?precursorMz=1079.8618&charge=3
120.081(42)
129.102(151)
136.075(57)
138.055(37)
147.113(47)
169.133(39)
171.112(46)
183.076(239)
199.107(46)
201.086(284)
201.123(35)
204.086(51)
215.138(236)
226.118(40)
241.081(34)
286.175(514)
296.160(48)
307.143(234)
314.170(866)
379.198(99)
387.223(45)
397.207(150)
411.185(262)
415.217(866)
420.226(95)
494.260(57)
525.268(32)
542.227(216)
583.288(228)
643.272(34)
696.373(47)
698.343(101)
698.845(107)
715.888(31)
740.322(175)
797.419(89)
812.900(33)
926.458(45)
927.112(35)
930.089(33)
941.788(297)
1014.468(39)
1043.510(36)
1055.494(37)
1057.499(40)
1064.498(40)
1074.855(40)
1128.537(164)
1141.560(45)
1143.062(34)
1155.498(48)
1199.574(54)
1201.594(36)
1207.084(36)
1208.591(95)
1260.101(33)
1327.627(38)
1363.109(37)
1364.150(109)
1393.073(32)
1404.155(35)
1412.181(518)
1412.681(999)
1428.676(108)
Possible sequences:
1) [Acetyl]-SALTPPTDMPTPTTDKITQAAMETIYLC[Carbamidomethyl]K (confidence 0.99)
Modifications: acetylation on the N-terminus and carbamidomethylation on C28 | Formula: C140H229N33O48S3 | Monoisotopic mass: 3236.5655 Da | Intensity explained: 79% | Bonds covered: 17 of 28 | Protein match: Protein RUFY3 (RUFY3, Q7L099) | Location: 2-30 | Taxon: Homo sapiens | Neutral mass: 3236.564 Da | Order taken from the database: S1-A2, P5-D8, P10-I17
Assigned peaks:
m/z 129.102: y1-H2O
m/z 136.075: imm(Y)
m/z 147.113: y1
m/z 171.112: internal-TP-CO
m/z 183.076: b2-H2O
m/z 199.107: internal-TP
m/z 201.086: b2
m/z 215.138: internal-LT
m/z 286.175: a3
m/z 296.160: b3-H2O
m/z 307.143: y2
m/z 314.170: b3
m/z 387.223: a4
m/z 397.207: b4-H2O
m/z 411.185: internal-PPTD
m/z 415.217: b4
m/z 420.226: y3
m/z 494.260: b5-H2O
m/z 542.227: internal-PPTDM
m/z 583.288: y4
m/z 643.272: internal-PTDMPT
m/z 696.373: y5
m/z 797.419: y6
m/z 926.458: y7
m/z 1057.499: y8
m/z 1128.537: y9
m/z 1141.560: y20(2+)
m/z 1199.574: y10
m/z 1207.084: y21(2+)
m/z 1327.627: y11
m/z 1412.181: y25(2+)
m/z 1412.681: y25(2+)+i
m/z 1428.676: y12

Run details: Taxonomy: Homo sapiens. The sample: method: strong cation exchange fractionation; extract: strong cation exchange peptide fraction; fraction: SCX fraction 3. Protease used: trypsin. Fragmented by HCD.